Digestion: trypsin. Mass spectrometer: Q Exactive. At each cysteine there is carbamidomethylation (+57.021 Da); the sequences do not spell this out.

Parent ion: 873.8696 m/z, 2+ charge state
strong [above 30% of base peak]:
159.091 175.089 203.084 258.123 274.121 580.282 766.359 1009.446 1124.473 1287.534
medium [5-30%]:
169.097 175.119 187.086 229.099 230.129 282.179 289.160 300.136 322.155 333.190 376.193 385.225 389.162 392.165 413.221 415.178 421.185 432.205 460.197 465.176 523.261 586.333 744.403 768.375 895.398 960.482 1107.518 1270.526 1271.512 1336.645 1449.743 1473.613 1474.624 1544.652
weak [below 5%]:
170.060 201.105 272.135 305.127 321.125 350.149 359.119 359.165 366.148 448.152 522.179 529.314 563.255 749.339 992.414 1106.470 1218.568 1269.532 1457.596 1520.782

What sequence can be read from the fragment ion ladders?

For precursor m/z 873.8696 and charge 2+: neutral mass 1745.725 Da.

Start at 19.018 (water plus a proton) and follow the y series from the C-terminus:
y1 175.119: +156.101 = R
y2 289.160: +114.041 = N
y3 376.193: +87.033 = S
y4 523.261: +147.068 = F
y5 580.282: +57.021 = G
y6 766.359: +186.077 = W
y7 895.398: +129.039 = E
y8 1009.446: +114.048 = N
y9 1124.473: +115.027 = D
y10 1287.534: +163.061 = Y
y11 1473.613: +186.079 = W
y12 1544.652: +71.039 = A
From the last y ion to the whole peptide (MH+): 202.08 = a gap, perhaps A + M, or T + T

Starting from a proton (1.007), the b series reads from the N-terminus:
b2 203.084: +202.077 = a gap, perhaps A + M, or D + S, or T + T
b3 274.121: +71.037 = A
b4 460.197: +186.076 = W

Putting the steps together: [gap 202.077]AWYDNEWGFSNR. This is not a full sequence.

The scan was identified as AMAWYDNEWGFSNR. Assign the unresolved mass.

AM weighs 202.078, for the gap of 202.077.
Calculated mass 1745.726 Da; observed 1745.725 Da.

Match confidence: high, 99%
Annotation:
* 159.091 = immonium W
* 175.089 = a2
* 175.119 = y1
* 203.084 = b2
* 230.129 = int AW-CO
* 258.123 = int AW
* 272.135 = y2-NH3
* 274.121 = b3
* 289.160 = y2
* 322.155 = int WY-CO
* 350.149 = int WY
* 359.119 = int DNE
* 359.165 = y3-NH3
* 376.193 = y3
* 389.162 = int MAW
* 421.185 = int AWY
* 432.205 = a4
* 460.197 = b4
* 465.176 = int WYD
* 522.179 = int YDNE
* 523.261 = y4
* 563.255 = y5-NH3
* 580.282 = y5
* 749.339 = y6-NH3
* 766.359 = y6
* 895.398 = y7
* 992.414 = y8-NH3
* 1009.446 = y8
* 1106.470 = y9-H2O
* 1124.473 = y9
* 1269.532 = y10-H2O
* 1287.534 = y10
* 1473.613 = y11
* 1474.624 = y11 M+1
* 1544.652 = y12